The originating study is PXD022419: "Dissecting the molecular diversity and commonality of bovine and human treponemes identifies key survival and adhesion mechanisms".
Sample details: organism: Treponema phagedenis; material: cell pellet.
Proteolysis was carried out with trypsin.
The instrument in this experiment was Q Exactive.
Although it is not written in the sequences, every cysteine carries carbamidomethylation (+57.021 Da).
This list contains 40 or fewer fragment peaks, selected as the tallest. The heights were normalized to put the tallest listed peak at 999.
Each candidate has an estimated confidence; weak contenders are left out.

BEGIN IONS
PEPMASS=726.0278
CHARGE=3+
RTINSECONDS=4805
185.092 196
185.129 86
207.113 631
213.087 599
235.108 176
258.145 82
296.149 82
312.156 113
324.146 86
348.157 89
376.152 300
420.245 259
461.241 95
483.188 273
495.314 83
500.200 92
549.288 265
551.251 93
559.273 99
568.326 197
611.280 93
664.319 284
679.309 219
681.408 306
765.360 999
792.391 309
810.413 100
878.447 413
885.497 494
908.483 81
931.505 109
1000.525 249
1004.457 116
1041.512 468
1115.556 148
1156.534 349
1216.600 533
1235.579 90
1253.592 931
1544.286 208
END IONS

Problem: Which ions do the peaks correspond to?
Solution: y4 420.245 | y5 +E 549.288 | y6 +D 664.319 | y7 +T 765.360 | y8 +L 878.447 | y9 +Y 1041.512 | y10 +D 1156.534 | y11 +P 1253.592 | b4 483.188 | y6-NH3++ 324.146 | y11-H2O 1235.579 | b6-H2O 679.309 | b7-H2O 792.391 | internal PD-CO 185.092 | internal PD 213.087 | internal PDY 376.152

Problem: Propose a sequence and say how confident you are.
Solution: FGYDLTLIPDYLTDEATTK (prob. 0.99)

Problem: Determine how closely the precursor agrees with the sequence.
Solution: Calculated m/z: 726.0281; error: -0.3 ppm.

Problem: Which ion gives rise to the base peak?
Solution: m/z 765.360 is y7: the last 7 residues (TDEATTK), charge 1+.

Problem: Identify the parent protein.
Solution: 4-phosphoerythronate dehydrogenase (pdxB, A0A0B7GX89, Treponema phagedenis), residues 23 to 41.